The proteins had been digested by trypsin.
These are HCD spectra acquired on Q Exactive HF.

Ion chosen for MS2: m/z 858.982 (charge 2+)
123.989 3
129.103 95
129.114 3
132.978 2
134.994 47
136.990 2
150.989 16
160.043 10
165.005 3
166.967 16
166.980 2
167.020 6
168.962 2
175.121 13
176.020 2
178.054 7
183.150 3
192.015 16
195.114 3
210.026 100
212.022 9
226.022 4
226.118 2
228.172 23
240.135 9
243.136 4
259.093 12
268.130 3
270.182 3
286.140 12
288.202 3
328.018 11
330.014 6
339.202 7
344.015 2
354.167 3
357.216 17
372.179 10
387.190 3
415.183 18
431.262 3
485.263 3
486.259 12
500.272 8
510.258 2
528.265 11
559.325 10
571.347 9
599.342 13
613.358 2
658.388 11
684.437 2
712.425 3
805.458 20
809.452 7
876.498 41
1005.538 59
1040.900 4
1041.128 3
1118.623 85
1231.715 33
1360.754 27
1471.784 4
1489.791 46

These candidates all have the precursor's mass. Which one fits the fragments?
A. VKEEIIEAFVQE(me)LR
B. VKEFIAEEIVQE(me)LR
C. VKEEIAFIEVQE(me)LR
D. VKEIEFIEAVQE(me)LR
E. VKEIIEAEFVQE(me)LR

Choice A, VKEEIIEAFVQE(me)LR.

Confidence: probable, 90%
What each peak is:
m/z 1118.623: y9+
m/z 1005.538: y8+
m/z 1489.791: y12+
m/z 876.498: y7+
m/z 1231.715: y10+
m/z 1360.754: y11+
m/z 228.172: b2+
m/z 805.458: y6+
m/z 357.216: b3+
m/z 175.121: y1+
m/z 599.342: b5+
m/z 259.093: int(EE)
m/z 486.259: b4+
m/z 658.388: y5+
m/z 372.179: int(EEI)
m/z 559.325: y4+
m/z 571.347: a5+
m/z 500.272: int(KEEI)
m/z 339.202: b3-H2O+
m/z 809.452: y13++
m/z 1471.784: y12-H2O+
m/z 243.136: int(EI)
m/z 431.262: y3+
m/z 712.425: b6+
m/z 129.114: immonium R
m/z 485.263: int(EEII)
m/z 354.167: int(EEI-H2O)
m/z 387.190: int(KEE)
m/z 288.202: y2+
m/z 684.437: a6+